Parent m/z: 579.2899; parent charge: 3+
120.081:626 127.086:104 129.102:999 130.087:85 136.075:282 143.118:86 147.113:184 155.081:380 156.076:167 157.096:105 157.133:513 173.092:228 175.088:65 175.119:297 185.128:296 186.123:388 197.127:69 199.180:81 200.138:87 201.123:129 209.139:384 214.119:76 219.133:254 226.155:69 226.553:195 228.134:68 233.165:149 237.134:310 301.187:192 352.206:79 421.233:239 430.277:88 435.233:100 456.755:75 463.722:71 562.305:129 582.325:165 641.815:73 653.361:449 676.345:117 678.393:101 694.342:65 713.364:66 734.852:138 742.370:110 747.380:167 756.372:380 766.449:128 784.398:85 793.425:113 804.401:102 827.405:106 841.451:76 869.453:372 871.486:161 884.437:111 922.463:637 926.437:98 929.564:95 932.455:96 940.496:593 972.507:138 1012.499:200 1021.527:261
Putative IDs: {"PGIGEGNVGAHAMDAIAR": 0.90}
Mods: none; Theoretical neutral mass: 1734.8472 Da; Mass error: +0.4 ppm; Intensity explained: 13%; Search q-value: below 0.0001; Protein: ATP synthase subunit c (atpE, H9UB90); Residues: 36-53; Stretches of unproven order: P1-G2, G4-E5, G6-V8, G9-A10, M13-D14, A15-A17
Fragment matches:
120.081 626 n/a
127.086 104 a2+
129.102 999 n/a
130.087 85 n/a
136.075 282 n/a
143.118 86 n/a
147.113 184 n/a
155.081 380 b2+
156.076 167 n/a
157.096 105 n/a
157.133 513 n/a
173.092 228 n/a
175.088 65 n/a
175.119 297 y1+
185.128 296 n/a
186.123 388 n/a
197.127 69 n/a
199.180 81 n/a
200.138 87 n/a
201.123 129 n/a
209.139 384 n/a
214.119 76 n/a
219.133 254 n/a
226.155 69 n/a
226.553 195 n/a
228.134 68 n/a
233.165 149 n/a
237.134 310 n/a
301.187 192 n/a
352.206 79 n/a
421.233 239 n/a
430.277 88 y4+
435.233 100 n/a
456.755 75 n/a
463.722 71 n/a
562.305 129 n/a
582.325 165 n/a
641.815 73 y13++
653.361 449 n/a
676.345 117 y6+
678.393 101 n/a
694.342 65 n/a
713.364 66 n/a
734.852 138 y15++
742.370 110 n/a
747.380 167 y7+
756.372 380 n/a
766.449 128 n/a
784.398 85 n/a
793.425 113 n/a
804.401 102 n/a
827.405 106 n/a
841.451 76 n/a
869.453 372 n/a
871.486 161 n/a
884.437 111 y8+
922.463 637 n/a
926.437 98 n/a
929.564 95 n/a
932.455 96 n/a
940.496 593 n/a
972.507 138 n/a
1012.499 200 y10+
1021.527 261 n/a

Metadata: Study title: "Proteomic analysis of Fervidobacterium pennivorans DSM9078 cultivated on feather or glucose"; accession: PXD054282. Taxonomy: Fervidobacterium pennivorans DSM 9078. Recorded for this sample: strain: DSM 9078; genome: CP003260. Proteins were proteolysed with trypsin. Acquired on Orbitrap Exploris 480.